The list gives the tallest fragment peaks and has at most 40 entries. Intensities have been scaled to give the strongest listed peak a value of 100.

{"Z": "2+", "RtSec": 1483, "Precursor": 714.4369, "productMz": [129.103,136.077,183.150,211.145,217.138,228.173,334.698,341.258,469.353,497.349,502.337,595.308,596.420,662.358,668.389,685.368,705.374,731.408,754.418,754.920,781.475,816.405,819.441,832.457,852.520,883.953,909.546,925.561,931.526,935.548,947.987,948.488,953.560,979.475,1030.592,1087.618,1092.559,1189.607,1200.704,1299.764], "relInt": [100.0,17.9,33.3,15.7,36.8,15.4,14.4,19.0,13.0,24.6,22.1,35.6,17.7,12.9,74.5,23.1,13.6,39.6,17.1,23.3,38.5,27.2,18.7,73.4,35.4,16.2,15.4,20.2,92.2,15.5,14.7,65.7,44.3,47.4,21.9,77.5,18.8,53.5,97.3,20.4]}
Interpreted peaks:
| m/z | ion |
|---|---|
| 502.337 | y4 |
| 731.408 | y7 |
| 832.457 | y8 |
| 931.526 | y9 |
| 1030.592 | y10 |
| 1087.618 | y11 |
| 1200.704 | y12 |
| 1299.764 | y13 |
| 228.173 | b2 |
| 341.258 | b3 |
| 497.349 | b5 |
| 596.420 | b6 |
| 211.145 | b2-NH3 |
| 469.353 | a5 |
Likeliest peptide: KVLGVVTGGDLLTR
Probability correct: 0.99
Lower-ranked matches: n/a
Error: +5.9 ppm; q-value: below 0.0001; Source protein: CBS domain-containing protein (C3Y92_07730, A0A4P6HIX3); Protein positions: 152-165; Residues whose order the peaks leave open: G8-D10, L11-R14
Probably mixed in: NRVQLGIATPLYMSHGVASK [z=3] - b6 668.389, y7 685.368, b7 781.475, y8 816.405, b9 953.560, y9 979.475, y10 1092.559, y11 1189.607

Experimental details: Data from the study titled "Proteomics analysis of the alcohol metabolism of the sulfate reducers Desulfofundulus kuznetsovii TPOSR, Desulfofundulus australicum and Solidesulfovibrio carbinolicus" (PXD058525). Sample details: material: cells; genotype: wild type; treatment: electron donor: ethanol; dose: 20 mM; medium: sulfate basal medium with cobalt and vitamin B12; time: mid-exponential phase. The peptides come from proteins digested with trypsin. The instrument was Orbitrap Exploris 480, and the fragmentation method was HCD.